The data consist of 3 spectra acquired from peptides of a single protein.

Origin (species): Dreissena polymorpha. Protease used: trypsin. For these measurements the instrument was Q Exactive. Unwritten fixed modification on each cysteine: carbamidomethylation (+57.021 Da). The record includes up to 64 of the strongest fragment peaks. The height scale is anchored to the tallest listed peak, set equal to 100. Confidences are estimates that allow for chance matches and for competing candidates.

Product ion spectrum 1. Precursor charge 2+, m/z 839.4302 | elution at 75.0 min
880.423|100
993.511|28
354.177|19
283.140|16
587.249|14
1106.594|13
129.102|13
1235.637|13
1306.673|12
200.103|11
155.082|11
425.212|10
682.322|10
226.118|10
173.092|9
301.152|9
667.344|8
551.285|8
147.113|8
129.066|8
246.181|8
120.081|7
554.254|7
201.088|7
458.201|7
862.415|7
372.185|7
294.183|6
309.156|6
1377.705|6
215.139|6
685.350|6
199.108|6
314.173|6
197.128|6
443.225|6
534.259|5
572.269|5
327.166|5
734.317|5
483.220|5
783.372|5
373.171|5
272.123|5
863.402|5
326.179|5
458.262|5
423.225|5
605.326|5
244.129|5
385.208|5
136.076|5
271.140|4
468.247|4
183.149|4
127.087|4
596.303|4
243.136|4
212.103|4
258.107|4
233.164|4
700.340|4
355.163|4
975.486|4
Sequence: GAATAAELIPTMQEFK - very high
Identified fragments:
m/z 120.081: imm(F)
m/z 129.066: b2
m/z 129.102: y1-H2O
m/z 147.113: y1
m/z 155.082: int. AT-H2O
m/z 173.092: int. AT
m/z 199.108: int. PT
m/z 200.103: b3
m/z 201.088: int. AE
m/z 215.139: int. EL-CO
m/z 226.118: int. AAT-H2O
m/z 243.136: int. EL
m/z 244.129: int. AAT
m/z 258.107: int. QE
m/z 272.123: int. AAE
m/z 283.140: b4-H2O
m/z 294.183: y2
m/z 301.152: b4
m/z 314.173: int. AEL
m/z 354.177: b5-H2O
m/z 372.185: b5
m/z 373.171: int. TAAE
m/z 385.208: int. AAEL
m/z 423.225: y3
m/z 425.212: b6-H2O
m/z 443.225: b6
m/z 534.259: y4-NH3
m/z 551.285: y4
m/z 554.254: b7-H2O
m/z 572.269: b7
m/z 587.249: int. PTMQE
m/z 667.344: b8-H2O
m/z 682.322: y5
m/z 685.350: b8
m/z 734.317: int. PTMQEF
m/z 783.372: y6
m/z 862.415: y7-H2O
m/z 863.402: y7-NH3
m/z 880.423: y7
m/z 993.511: y8
m/z 1106.594: y9
m/z 1235.637: y10
m/z 1306.673: y11
m/z 1377.705: y12

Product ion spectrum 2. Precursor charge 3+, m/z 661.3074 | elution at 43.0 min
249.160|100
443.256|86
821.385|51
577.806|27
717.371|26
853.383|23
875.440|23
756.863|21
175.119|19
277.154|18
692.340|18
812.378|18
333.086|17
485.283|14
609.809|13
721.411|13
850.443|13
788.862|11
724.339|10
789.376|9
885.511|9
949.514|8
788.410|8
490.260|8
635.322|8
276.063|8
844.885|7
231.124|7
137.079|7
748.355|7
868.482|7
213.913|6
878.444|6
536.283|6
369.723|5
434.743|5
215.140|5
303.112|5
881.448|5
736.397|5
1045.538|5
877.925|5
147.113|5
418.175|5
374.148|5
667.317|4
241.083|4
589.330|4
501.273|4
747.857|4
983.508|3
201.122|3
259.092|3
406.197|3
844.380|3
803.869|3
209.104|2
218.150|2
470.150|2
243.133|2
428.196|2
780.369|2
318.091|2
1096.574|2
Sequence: YIEENDM(ox)ADFPRPVNR - very high
Identified fragments:
m/z 175.119: y1
m/z 215.140: int. IE-CO
m/z 241.083: int. EE-H2O
m/z 243.133: int. IE
m/z 249.160: a2
m/z 259.092: int. EE
m/z 277.154: b2
m/z 369.723: y6++
m/z 406.197: b3
m/z 434.743: y7-NH3++
m/z 443.256: y7++
m/z 485.283: y4
m/z 536.283: y9++
m/z 577.806: y10-CH4SO++
m/z 609.809: y10++
m/z 635.322: y11-CH4SO++
m/z 667.317: y11++
m/z 692.340: y12-CH4SO++
m/z 721.411: y6-NH3
m/z 724.339: y12++
m/z 756.863: y13-CH4SO++
m/z 788.862: y13++
m/z 821.385: y14-CH4SO++
m/z 844.380: y14-H2O++
m/z 853.383: y14++
m/z 868.482: y7-NH3
m/z 885.511: y7
m/z 983.508: y8-NH3
Looks chimeric with: CDGLSAPATICR (2+, m/z 660.81): b2 276.063, b3 333.086, y6 717.371, y7 788.410, y8 875.440

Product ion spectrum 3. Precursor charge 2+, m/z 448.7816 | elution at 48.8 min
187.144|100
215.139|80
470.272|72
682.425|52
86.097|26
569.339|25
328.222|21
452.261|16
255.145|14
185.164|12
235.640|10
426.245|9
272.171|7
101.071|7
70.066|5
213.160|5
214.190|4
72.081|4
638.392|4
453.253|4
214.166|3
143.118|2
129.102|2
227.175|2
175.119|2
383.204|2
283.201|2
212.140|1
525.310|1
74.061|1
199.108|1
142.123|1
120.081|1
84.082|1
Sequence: TLLVPTPR - very high
Identified fragments:
m/z 70.066: imm(P)
m/z 72.081: imm(V)
m/z 74.061: a1
m/z 86.097: imm(L/I)
m/z 175.119: y1
m/z 185.164: int. LV-CO
m/z 187.144: a2
m/z 199.108: int. PT
m/z 213.160: int. LV
m/z 215.139: b2
m/z 227.175: int. LL
m/z 235.640: y4++
m/z 255.145: y2-NH3
m/z 272.171: y2
m/z 328.222: b3
m/z 452.261: y4-H2O
m/z 470.272: y4
m/z 569.339: y5
m/z 682.425: y6

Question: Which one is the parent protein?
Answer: Methenyltetrahydrofolate synthase domain-containing protein (DPMN_070751, A0A9D3Z3N2).

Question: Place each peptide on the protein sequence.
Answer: YIEENDMADFPRPVNR (57-72), GAATAAELIPTMQEFK (79-94), TLLVPTPR (120-127).

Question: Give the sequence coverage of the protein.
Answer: They cover 40 of 326 residues (12%).